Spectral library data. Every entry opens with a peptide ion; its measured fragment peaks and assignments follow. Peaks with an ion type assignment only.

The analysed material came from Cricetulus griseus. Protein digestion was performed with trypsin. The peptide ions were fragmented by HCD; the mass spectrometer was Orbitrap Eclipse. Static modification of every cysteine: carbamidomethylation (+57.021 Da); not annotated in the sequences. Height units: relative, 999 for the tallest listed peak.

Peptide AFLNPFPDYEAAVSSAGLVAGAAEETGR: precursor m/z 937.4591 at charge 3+
- mass:790.367; intensity:999; annotation:y8
- mass:861.405; intensity:950; annotation:y9
- mass:242.150; intensity:558; annotation:internal-AAV
- mass:1130.585; intensity:401; annotation:y12
- mass:960.472; intensity:383; annotation:y10
- mass:733.347; intensity:248; annotation:y7
- mass:1336.619; intensity:221; annotation:b12
- mass:219.113; intensity:214; annotation:b2
- mass:662.310; intensity:183; annotation:y6
- mass:446.241; intensity:155; annotation:b4
- mass:690.360; intensity:153; annotation:b6
- mass:332.198; intensity:151; annotation:b3
- mass:341.221; intensity:141; annotation:internal-AGLV
- mass:1375.678; intensity:116; annotation:y15
- mass:462.230; intensity:107; annotation:y4
- mass:1265.591; intensity:104; annotation:b11
- mass:228.135; intensity:94; annotation:internal-VAG
- mass:1737.833; intensity:93; annotation:b17
- mass:673.339; intensity:88; annotation:b6-17
- mass:1288.651; intensity:87; annotation:y14
- mass:303.130; intensity:78; annotation:internal-SSAG
Confidence in the match: 99%